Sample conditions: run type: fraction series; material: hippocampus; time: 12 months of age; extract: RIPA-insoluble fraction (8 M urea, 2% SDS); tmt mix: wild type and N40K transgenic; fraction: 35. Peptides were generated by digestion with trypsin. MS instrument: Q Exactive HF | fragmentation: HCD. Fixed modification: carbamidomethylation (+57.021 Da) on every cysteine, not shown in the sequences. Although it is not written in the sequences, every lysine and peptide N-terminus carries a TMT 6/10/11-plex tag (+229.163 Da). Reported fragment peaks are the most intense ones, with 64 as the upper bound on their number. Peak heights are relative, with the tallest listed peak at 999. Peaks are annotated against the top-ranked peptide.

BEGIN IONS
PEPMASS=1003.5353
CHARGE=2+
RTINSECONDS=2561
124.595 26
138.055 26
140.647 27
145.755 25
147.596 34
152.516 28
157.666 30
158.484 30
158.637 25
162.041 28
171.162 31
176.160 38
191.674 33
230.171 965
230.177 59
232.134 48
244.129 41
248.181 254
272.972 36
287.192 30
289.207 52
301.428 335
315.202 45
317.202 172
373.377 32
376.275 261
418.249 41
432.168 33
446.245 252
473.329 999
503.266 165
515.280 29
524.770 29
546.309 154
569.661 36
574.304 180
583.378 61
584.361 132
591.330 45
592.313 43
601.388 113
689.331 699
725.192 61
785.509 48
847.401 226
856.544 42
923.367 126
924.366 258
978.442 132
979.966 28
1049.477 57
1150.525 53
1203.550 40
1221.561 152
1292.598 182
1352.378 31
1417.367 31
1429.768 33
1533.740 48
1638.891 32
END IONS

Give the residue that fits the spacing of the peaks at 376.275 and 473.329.
The spacing of 97.054 matches proline (P), whose residue mass is 97.053.

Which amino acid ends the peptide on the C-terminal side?
Lysine, symbol K.

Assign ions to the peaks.
376.275 → y1 +K
473.329 → y2 +P
601.388 → y3 +Q
785.509 → y5 +AI
856.544 → y6 +A
317.202 → b1 +S
446.245 → b2 +E
503.266 → b3 +G
574.304 → b4 +A
689.331 → b5 +N[+0.9840]
847.401 → b7 +GT
978.442 → b8 +M
1049.477 → b9 +A
1150.525 → b10 +T
1221.561 → b11 +A
1292.598 → b12 +A
1533.740 → b14 +IQ
583.378 → y3-H2O
584.361 → y3-NH3
1203.550 → b11-H2O
289.207 → a1
418.249 → a2
546.309 → a4
244.129 → ATA internal
230.171 → intact tag

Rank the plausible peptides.
SEGAN[+0.9840]GTMATAAIQPK (near certain)

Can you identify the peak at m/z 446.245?
The identity of the m/z 446.245 peak is b2: the first 2 residues (SE), charge 1+.